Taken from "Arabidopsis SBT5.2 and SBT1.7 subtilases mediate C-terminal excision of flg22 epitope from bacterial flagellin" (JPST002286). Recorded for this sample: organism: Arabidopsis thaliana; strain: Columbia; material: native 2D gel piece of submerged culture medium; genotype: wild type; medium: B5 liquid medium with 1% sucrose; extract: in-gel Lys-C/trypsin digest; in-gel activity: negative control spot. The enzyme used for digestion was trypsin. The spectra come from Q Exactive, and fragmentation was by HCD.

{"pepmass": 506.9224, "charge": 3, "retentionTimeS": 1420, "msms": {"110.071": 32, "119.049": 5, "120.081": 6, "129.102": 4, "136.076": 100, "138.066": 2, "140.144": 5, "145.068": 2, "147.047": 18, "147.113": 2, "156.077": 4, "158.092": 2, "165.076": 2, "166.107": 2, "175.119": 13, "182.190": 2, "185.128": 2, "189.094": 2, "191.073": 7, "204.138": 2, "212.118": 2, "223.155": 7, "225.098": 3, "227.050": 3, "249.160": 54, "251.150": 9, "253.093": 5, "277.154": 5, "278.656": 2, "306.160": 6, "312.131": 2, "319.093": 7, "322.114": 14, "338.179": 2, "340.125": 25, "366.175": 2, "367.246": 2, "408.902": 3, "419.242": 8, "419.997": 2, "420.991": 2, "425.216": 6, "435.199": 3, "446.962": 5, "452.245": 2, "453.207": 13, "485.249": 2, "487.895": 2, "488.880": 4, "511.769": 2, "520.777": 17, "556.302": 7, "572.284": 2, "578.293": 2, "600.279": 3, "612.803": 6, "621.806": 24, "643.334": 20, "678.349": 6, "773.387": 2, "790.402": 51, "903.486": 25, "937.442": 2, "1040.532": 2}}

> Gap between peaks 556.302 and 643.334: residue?
The gap amounts to 87.032; the matching residue is serine (S) at residue mass 87.032.

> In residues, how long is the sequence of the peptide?
12 residues in total.

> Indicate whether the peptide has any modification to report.
The answer is no.

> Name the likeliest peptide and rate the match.
YISDHLFSHLMR
Match probability: 99%

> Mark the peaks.
imm. H = 110.071, imm. F = 120.081, imm. Y = 136.076, y2-NH3²⁺ = 145.068, y1-NH3 = 158.092, y1 = 175.119, internal-HL-CO = 223.155, internal-SH = 225.098, a2 = 249.160, internal-HL = 251.150, internal-DH = 253.093, b2 = 277.154, y4²⁺ = 278.656, y2 = 306.160, internal-SDH-H2O = 322.114, internal-SDH = 340.125, internal-DHL = 366.175, y3 = 419.242, y7²⁺ = 452.245, internal-ISDH = 453.207, internal-HLFS = 485.249, y8-H2O²⁺ = 511.769, y8²⁺ = 520.777, y4 = 556.302, y9²⁺ = 578.293, y10-H2O²⁺ = 612.803, y10²⁺ = 621.806, y5 = 643.334, y11²⁺ = 678.349, y6 = 790.402, y7 = 903.486

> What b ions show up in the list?
b2.

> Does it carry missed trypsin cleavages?
No missed sites.

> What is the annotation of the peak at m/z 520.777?
The ion at m/z 520.777 is y8²⁺, corresponding to the last 8 residues (HLFSHLMR), charge 2+.

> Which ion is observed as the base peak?
The signal at m/z 136.076 corresponds to imm. Y, namely the immonium ion of tyrosine.